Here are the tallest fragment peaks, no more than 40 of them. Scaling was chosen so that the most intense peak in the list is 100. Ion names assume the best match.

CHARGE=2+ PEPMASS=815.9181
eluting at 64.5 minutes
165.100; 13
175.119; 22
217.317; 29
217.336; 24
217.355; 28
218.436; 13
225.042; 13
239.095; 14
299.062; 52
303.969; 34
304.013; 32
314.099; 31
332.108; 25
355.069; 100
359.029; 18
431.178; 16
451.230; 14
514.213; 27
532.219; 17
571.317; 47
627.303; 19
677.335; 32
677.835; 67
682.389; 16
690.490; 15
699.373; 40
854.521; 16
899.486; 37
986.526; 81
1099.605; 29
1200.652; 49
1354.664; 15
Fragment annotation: 175.119 [y1 +R] | 571.317 [y5] | 699.373 [y6 +Q] | 899.486 [y8 +SI] | 986.526 [y9 +S] | 1099.605 [y10 +I] | 1200.652 [y11 +T] | 332.108 [b3 +DSE] | 431.178 [b4 +V] | 532.219 [b5 +T] | 314.099 [b3-H2O] | 514.213 [b5-H2O] | 627.303 [b6-H2O]
Putative IDs:
1. DSEVTISSIQPIGER (confident)
Matched intensity: 45% | Cleavages seen: 8 of 14 | Taxon: Danio rerio | Order taken from the database: D1-E3, S8-I9, P11-E14

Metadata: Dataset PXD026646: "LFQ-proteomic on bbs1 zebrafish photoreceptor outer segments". Sampled organism(s): Danio rerio. Sample conditions: material: photoreceptor outer segments (retina); genotype: bbs1 knockout; time: adult, 5 months; extract: sucrose gradient enriched outer segments. Protease for the digest: trypsin. Instrument = Q Exactive HF; fragmentation = HCD.